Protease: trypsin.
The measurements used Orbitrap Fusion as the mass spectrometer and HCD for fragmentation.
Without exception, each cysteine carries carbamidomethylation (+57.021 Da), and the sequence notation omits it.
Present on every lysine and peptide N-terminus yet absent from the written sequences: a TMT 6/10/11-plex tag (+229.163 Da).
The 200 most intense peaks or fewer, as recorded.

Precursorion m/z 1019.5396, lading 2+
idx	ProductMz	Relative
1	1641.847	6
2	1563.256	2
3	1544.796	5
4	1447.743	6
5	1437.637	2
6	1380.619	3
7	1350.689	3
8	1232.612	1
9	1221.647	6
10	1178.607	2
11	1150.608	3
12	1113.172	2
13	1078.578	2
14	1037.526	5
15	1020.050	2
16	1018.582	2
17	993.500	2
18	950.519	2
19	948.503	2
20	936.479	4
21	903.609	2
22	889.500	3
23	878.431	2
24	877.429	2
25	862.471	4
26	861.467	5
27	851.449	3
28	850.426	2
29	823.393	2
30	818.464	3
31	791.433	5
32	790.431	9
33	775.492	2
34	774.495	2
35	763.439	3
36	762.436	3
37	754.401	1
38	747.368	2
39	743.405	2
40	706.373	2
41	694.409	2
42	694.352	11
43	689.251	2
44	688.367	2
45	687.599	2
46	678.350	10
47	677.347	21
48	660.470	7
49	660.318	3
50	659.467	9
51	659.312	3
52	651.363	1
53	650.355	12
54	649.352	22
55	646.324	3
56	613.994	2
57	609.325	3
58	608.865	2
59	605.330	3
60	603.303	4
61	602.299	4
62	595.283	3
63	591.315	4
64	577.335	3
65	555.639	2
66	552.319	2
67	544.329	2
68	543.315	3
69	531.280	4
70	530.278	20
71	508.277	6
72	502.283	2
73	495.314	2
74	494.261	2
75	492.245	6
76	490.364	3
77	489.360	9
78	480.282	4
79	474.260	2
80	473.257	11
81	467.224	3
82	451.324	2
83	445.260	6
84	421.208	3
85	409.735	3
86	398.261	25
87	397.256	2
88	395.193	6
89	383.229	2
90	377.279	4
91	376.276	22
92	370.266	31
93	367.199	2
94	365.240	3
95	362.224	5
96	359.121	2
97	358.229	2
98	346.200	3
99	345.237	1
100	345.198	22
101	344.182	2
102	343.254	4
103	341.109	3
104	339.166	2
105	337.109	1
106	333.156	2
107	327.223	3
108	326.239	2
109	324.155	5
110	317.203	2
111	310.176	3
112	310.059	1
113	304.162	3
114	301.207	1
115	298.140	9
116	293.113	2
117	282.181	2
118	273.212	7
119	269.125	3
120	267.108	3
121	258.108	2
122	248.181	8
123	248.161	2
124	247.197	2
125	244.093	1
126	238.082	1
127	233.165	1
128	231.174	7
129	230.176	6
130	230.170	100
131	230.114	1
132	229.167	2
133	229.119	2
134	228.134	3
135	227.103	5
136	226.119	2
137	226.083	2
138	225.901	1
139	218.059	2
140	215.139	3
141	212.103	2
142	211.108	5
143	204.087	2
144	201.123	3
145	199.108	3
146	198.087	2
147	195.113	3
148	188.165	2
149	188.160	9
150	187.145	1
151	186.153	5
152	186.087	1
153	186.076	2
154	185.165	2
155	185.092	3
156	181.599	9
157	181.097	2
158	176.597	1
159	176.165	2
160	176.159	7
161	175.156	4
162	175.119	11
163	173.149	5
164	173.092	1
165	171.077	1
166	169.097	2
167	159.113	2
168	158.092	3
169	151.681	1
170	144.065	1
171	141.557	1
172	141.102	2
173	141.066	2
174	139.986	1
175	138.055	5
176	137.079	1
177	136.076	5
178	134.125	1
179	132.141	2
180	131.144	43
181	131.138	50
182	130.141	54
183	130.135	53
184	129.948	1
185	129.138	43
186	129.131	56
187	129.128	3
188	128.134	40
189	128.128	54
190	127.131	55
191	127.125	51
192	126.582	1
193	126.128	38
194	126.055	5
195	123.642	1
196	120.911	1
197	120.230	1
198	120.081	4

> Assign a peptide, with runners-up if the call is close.
DQGFIACGGEDGLLK (high)

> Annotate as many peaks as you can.
mz,ion
120.081,imm. F
126.128,reporter
127.125,reporter
127.131,reporter
128.128,reporter
128.134,reporter
129.128,reporter
129.131,reporter
129.138,reporter
130.135,reporter
130.141,reporter
131.138,reporter
131.144,reporter
132.141,reporter M+1
226.083,int(GGE-H2O)
230.170,cleaved tag
231.174,cleaved tag M+1
244.093,int(GGE)
317.203,a1
333.156,int(QGF)
345.198,b1
346.200,b1 M+1
359.121,int(GGED)
376.276,y1
377.279,y1 M+1
445.260,a2
473.257,b2
474.260,b2 M+1
489.360,y2
490.364,y2 M+1
502.283,a3
530.278,b3
531.280,b3 M+1
649.352,a4
650.355,a4 M+1
651.363,a4 M+2
659.467,y4
660.318,b4-NH3
660.470,y4 M+1
677.347,b4
678.350,b4 M+1
762.436,a5
774.495,y5
790.431,b5
791.433,b5 M+1
861.467,b6
862.471,b6 M+1